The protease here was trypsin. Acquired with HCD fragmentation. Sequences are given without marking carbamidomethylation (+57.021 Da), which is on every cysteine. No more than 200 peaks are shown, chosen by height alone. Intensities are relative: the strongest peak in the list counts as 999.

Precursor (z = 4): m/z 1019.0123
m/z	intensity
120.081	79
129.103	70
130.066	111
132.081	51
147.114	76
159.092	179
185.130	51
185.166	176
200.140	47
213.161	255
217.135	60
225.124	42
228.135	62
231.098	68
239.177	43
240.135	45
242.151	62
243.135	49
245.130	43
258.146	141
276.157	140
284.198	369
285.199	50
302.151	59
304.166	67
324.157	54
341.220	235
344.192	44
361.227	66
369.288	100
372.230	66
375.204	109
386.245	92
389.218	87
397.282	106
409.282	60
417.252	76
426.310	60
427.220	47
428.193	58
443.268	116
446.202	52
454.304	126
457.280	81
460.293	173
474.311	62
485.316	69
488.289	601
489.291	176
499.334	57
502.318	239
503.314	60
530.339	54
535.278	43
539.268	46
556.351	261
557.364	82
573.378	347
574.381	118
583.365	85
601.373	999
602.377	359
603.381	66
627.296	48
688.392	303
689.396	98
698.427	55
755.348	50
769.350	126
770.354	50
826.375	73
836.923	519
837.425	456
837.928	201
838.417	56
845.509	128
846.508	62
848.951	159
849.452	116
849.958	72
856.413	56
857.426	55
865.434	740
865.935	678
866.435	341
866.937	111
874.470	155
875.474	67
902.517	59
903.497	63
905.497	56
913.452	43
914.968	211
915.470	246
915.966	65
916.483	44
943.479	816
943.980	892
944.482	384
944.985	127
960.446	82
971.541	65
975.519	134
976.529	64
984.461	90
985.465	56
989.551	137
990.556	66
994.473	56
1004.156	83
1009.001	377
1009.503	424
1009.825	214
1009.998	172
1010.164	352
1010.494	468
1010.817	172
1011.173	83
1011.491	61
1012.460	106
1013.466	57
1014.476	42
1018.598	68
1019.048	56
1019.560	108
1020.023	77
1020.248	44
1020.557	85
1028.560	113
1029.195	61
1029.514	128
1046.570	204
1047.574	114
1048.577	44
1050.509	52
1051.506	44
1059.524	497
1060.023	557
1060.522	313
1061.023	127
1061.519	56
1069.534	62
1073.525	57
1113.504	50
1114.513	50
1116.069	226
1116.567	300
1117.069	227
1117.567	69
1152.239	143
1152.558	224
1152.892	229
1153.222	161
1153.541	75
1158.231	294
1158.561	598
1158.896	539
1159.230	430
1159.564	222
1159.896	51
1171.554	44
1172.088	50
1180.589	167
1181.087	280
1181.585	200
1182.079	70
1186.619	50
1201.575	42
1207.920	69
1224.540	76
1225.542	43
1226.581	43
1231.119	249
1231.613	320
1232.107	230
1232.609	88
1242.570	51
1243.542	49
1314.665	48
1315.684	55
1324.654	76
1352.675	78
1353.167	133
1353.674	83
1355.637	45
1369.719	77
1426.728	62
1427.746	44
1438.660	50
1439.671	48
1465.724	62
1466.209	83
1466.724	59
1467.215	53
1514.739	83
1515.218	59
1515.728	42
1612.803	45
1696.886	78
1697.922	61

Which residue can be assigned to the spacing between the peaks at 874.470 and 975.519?
A difference of 101.049 is observed; it matches threonine (T), residue mass 101.048.

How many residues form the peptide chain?
37 residues in total.

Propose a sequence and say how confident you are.
VLALGFPFGSGPPEGWTELTMGVGPWREETWGELIEK
Confidence: very strong

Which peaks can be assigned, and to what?
120.081 -> F immonium, 129.103 -> y1-H2O, 147.114 -> y1, 159.092 -> W immonium, 185.130 -> LA internal, 185.166 -> a2, 213.161 -> b2, 217.135 -> FP-CO internal, 225.124 -> EL-H2O internal, 231.098 -> TE internal, 242.151 -> ALG internal, 243.135 -> EL internal, 245.130 -> FP internal, 258.146 -> y2-H2O, 276.157 -> y2, 284.198 -> b3, 285.199 -> b3 M+1, 302.151 -> GFP internal, 324.157 -> PPE internal, 369.288 -> a4, 389.218 -> ALGF internal, 397.282 -> b4, 426.310 -> a5, 446.202 -> PFGSG internal, 454.304 -> b5, 573.378 -> a6, 574.381 -> a6 M+1, 583.365 -> b6-H2O, 601.373 -> b6, 602.377 -> b6 M+1, 603.381 -> b6 M+2, 688.392 -> y6, 689.396 -> y6 M+1, 698.427 -> b7, 836.923 -> y13²⁺, 837.425 -> y13²⁺ M+1, 837.928 -> y13²⁺ M+2, 865.434 -> y14²⁺, 865.935 -> y14²⁺ M+1, 866.435 -> y14²⁺ M+2, 866.937 -> y14²⁺ M+3, 874.470 -> y7, 875.474 -> y7 M+1, 902.517 -> b9, 914.968 -> y15²⁺, 915.470 -> y15²⁺ M+1, 915.966 -> y15²⁺ M+2, 943.479 -> y16²⁺, 943.980 -> y16²⁺ M+1, 944.482 -> y16²⁺ M+2, 944.985 -> y16²⁺ M+3, 971.541 -> b10-H2O, 975.519 -> y8, 976.529 -> y8 M+1, 989.551 -> b10, 990.556 -> b10 M+1, 1009.001 -> y17²⁺, 1009.503 -> y17²⁺ M+1, 1009.825 -> y26³⁺, 1009.998 -> y17²⁺ M+2, 1010.164 -> y26³⁺ M+1, 1010.494 -> y26³⁺ M+2, 1028.560 -> b11-H2O, 1046.570 -> b11, 1047.574 -> b11 M+1, 1048.577 -> b11 M+2, 1059.524 -> y18²⁺, 1060.023 -> y18²⁺ M+1, 1060.522 -> y18²⁺ M+2, 1061.023 -> y18²⁺ M+3, 1116.069 -> y19²⁺, 1116.567 -> y19²⁺ M+1, 1117.069 -> y19²⁺ M+2, 1117.567 -> y19²⁺ M+3, 1158.231 -> y31³⁺, 1158.561 -> y31³⁺ M+1, 1158.896 -> y31³⁺ M+2, 1159.230 -> y31³⁺ M+3, 1180.589 -> y20²⁺, 1181.087 -> y20²⁺ M+1, 1181.585 -> y20²⁺ M+2, 1182.079 -> y20²⁺ M+3, 1231.119 -> y21²⁺, 1231.613 -> y21²⁺ M+1, 1232.107 -> y21²⁺ M+2, 1232.609 -> y21²⁺ M+3, 1352.675 -> y23²⁺, 1353.167 -> y23²⁺ M+1, 1353.674 -> y23²⁺ M+2, 1369.719 -> b14, 1465.724 -> y25²⁺

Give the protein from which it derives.
FK506-binding protein-like (FKBPL, Q9UIM3), residues 126 to 162.

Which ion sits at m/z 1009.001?
The ion y17²⁺ gives the peak at m/z 1009.001; it corresponds to the last 17 residues (MGVGPWREETWGELIEK), charge 2+.

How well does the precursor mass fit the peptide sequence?
Error in ppm: +2.9 (calculated m/z 1019.0093).

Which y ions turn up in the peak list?
y1, y2, y6, y7, y8, y13, y14, y15, y16, y17, y18, y19, y20, y21, y23, y25, y26 and y31.